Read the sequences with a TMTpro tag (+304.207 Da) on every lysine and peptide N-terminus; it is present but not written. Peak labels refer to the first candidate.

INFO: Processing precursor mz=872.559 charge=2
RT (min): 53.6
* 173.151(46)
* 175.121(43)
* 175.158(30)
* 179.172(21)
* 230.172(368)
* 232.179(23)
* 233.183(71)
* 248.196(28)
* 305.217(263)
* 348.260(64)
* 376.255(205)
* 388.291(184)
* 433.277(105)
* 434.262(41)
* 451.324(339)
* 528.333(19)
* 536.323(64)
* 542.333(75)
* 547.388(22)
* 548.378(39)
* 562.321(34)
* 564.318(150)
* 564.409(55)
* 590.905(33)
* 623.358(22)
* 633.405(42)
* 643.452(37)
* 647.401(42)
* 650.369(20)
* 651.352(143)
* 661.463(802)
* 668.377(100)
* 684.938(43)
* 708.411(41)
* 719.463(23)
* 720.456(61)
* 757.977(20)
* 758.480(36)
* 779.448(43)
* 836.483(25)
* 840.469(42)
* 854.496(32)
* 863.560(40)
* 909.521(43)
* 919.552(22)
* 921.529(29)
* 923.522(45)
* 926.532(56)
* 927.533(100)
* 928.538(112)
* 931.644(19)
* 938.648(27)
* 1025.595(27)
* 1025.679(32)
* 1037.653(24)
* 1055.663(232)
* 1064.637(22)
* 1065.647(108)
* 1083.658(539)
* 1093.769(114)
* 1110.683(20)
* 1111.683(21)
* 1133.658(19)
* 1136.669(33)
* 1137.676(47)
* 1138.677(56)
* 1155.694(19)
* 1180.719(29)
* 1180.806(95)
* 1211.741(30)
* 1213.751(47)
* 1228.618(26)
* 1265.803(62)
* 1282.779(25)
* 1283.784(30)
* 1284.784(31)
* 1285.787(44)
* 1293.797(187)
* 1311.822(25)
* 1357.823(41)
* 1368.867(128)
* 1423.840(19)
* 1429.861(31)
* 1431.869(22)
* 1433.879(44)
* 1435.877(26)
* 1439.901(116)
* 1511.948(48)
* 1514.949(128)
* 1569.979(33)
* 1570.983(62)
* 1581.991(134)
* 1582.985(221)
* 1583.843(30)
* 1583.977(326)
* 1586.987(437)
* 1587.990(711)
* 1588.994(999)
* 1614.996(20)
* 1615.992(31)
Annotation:
| m/z | ion |
|---|---|
| 305.217 | tag ion |
| 348.260 | a1 |
| 376.255 | b1 |
| 433.277 | b2 |
| 451.324 | y1 |
| 536.323 | a3 |
| 542.333 | b5++ |
| 547.388 | y4++ |
| 564.318 | b3 |
| 564.409 | y2 |
| 590.905 | y5++ |
| 623.358 | a4 |
| 643.452 | y3-H2O |
| 647.401 | b7++ |
| 651.352 | b4 |
| 661.463 | y3 |
| 684.938 | y7++ |
| 708.411 | int GMSK |
| 863.560 | precursor-H2O++ |
| 1055.663 | a5 |
| 1065.647 | b5-H2O |
| 1083.658 | b5 |
| 1093.769 | y4 |
| 1180.719 | b6 |
| 1180.806 | y5 |
| 1265.803 | a7 |
| 1293.797 | b7 |
| 1368.867 | y7 |
Suggested sequence: AGMSKPIK
Reliability: high
Mods: only the fixed ones | Chemical formula: C60[13C]21H141N13[15N]6O19S | Monoisotopic mass: 1743.0898 Da | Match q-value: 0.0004 | Precursor neutral mass: 1743.103 Da

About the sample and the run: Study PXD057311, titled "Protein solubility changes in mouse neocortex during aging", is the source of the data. Organism: Mus musculus. Sample details: run type: fraction series; material: neocortex; fraction: basic pH fraction 30. The digesting enzyme was trypsin. The instrument in this experiment was Orbitrap Exploris 480; ions were fragmented by HCD.